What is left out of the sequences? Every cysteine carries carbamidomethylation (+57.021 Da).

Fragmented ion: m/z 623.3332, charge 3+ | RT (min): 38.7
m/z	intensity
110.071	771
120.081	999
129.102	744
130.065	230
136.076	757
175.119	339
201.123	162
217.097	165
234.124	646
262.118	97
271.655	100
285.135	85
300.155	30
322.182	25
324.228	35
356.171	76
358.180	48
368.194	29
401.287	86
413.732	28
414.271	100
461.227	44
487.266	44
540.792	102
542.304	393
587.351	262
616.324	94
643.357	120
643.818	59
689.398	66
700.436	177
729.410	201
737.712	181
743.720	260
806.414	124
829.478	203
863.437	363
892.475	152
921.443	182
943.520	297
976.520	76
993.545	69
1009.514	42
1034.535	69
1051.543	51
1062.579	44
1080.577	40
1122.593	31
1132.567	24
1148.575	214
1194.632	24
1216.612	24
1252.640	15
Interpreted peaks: y_1 (175.119), y_5 (542.304), y_5²⁺ (271.655), y_6 (643.357), y_6²⁺ (322.182), y_7 (806.414), y_8 (863.437), y_9 (976.520), b_2 (285.135), b_3 (356.171), b_5 (616.324), b_6 (729.410), b_7 (892.475), b_9 (1062.579), PQAA internal (368.194), Imm-H (110.071), Imm-F (120.081), Imm-Y (136.076)
Proposed sequence: FHAFLLYLGYTPQAAR
Confidence in the match: 99%
Competing matches: -
Mods: none | Elemental formula: C91H130N22O21 | Monoisotopic mass: 1866.9781 Da | Matched intensity: 49% | Backbone bonds with an ion: 10 of 15 | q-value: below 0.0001 | Taxon: Homo sapiens

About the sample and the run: The specimen is from Homo sapiens. Proteolysis: trypsin. Method used for fragmentation: HCD.